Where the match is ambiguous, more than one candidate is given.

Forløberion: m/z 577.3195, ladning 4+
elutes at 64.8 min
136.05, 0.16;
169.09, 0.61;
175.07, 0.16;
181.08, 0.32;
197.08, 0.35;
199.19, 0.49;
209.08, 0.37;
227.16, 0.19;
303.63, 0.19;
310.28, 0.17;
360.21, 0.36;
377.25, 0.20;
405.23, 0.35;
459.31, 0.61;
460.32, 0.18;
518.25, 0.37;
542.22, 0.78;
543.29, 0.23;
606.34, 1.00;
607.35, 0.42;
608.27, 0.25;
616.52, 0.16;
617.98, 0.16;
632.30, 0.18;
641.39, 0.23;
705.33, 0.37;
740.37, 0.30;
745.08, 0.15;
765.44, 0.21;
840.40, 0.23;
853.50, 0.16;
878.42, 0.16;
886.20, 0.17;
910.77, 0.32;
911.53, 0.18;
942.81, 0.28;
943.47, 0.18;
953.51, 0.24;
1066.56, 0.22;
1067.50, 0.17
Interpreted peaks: 175.07: y1 | 360.21: y3 | 459.31: y4 | 606.34: y5 | 303.63: y5(2+) | 705.33: y6 | 886.20: y15(2+) | 942.81: y16(2+) | 227.16: b2 | 745.08: b13(2+) | 1066.56: b19(2+) | 209.08: b2-H2O | 405.23: b4-H2O | 518.25: b5-H2O | 199.19: a2 | 460.32: y4+i | 607.35: y5+i
Peptide candidates:
1. EPPVLITRPLEDQLVM(ox)VGQR 99%
Modified residues: oxidation on M16; Precursor error: +1.1 ppm; Share of listed intensity explained: 50%; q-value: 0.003; Order not shown by the fragments: E1-P2, P3-V4, I6-Q13, G18-Q19

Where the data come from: Organism: Homo sapiens. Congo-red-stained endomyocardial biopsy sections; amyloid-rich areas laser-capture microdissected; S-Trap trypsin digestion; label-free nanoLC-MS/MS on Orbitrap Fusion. Protease used: trypsin. Instrument = Orbitrap Fusion; fragmentation = HCD. Fragments were measured at unit resolution, so match them within 0.5 m/z.